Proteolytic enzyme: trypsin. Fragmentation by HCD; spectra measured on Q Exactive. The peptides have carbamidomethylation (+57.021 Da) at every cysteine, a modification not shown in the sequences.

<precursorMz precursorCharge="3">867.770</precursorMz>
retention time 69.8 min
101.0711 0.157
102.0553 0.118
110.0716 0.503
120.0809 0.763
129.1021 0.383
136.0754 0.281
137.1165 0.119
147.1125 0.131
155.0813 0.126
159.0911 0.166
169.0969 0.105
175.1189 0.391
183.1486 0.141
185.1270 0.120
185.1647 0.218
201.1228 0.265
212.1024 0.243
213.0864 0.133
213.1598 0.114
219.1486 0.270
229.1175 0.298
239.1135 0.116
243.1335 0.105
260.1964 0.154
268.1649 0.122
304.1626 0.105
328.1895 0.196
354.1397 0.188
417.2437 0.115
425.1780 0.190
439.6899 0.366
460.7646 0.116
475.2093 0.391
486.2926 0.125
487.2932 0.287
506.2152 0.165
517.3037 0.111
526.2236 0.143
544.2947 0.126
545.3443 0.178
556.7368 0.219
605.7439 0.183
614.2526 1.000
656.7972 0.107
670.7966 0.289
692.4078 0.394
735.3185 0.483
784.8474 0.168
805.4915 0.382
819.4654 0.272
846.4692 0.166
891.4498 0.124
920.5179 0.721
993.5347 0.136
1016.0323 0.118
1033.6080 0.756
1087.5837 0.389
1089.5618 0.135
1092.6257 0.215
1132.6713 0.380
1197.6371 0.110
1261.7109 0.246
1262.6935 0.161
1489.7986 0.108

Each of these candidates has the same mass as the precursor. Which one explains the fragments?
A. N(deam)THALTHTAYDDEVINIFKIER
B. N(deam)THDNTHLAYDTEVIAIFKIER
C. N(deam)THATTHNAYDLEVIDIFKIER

The answer is C, N(deam)THATTHNAYDLEVIDIFKIER.

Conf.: fairly high, 95%
Annotation: 102.0553 = imm. E; 110.0716 = imm. H; 120.0809 = imm. F; 136.0754 = imm. Y; 175.1189 = y1; 185.1647 = VI-CO internal; 201.1228 = DL-CO internal; 213.1598 = VI internal; 229.1175 = DL internal; 239.1135 = TH internal; 243.1335 = LE internal; 304.1626 = y2; 354.1397 = b3; 417.2437 = y3; 425.1780 = b4; 439.6899 = b8++; 460.7646 = y7++; 475.2093 = b9++; 517.3037 = y8++; 526.2236 = b5; 545.3443 = y4; 556.7368 = b10++; 605.7439 = b11-NH3++; 614.2526 = b11++; 670.7966 = b12++; 692.4078 = y5; 735.3185 = b13++; 784.8474 = b14++; 805.4915 = y6; 920.5179 = y7; 1033.6080 = y8; 1132.6713 = y9; 1261.7109 = y10